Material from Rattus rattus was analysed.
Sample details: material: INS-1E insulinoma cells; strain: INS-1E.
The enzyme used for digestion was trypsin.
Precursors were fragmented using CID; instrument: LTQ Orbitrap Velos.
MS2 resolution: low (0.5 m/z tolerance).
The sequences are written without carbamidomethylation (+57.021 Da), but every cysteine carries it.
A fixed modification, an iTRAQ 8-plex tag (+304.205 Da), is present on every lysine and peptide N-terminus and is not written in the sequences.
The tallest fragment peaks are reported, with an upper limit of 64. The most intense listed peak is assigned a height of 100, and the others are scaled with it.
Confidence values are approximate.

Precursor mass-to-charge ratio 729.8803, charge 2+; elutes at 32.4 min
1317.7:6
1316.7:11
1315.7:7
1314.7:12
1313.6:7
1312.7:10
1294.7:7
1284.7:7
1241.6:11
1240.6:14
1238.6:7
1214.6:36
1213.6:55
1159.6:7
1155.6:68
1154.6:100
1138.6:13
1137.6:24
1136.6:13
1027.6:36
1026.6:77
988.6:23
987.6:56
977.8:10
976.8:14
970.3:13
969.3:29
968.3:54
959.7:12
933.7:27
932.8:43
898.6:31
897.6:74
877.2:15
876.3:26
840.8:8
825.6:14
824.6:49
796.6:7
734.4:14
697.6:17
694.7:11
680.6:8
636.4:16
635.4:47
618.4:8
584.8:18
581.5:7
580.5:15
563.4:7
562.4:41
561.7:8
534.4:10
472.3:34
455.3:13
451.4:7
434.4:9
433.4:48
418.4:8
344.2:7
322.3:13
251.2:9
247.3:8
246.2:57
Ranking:
  QEYVYPEAR, probability 99%
PTMs: only the fixed ones | Theoretical neutral mass: 1457.7457 Da | Intensity explained: 53% | Cleavages seen: 7 of 8 | Source protein: Calcium uniporter protein (Mcu, A6K3V1) | Observed mass: 1457.746 Da | Stretches of unproven order: P6-E7
Interpreted peaks: y(2)+ (246.2), b(1)+ (433.4), b(1)+ isotope (434.4), y(4)-NH3+ (455.3), y(4)+ (472.3), a(2)+ (534.4), b(2)+ (562.4), b(2)+ isotope (563.4), y(5)-NH3+ (618.4), y(5)+ (635.4), y(5)+ isotope (636.4), a(3)+ (697.6), y(6)+ (734.4), a(4)+ (796.6), b(4)+ (824.6), b(4)+ isotope (825.6), y(7)+ (897.6), y(7)+ isotope (898.6), b(5)+ (987.6), b(5)+ isotope (988.6), y(8)+ (1026.6), y(8)+ isotope (1027.6), b(7)+ (1213.6), b(7)+ isotope (1214.6), b(8)+ (1284.7)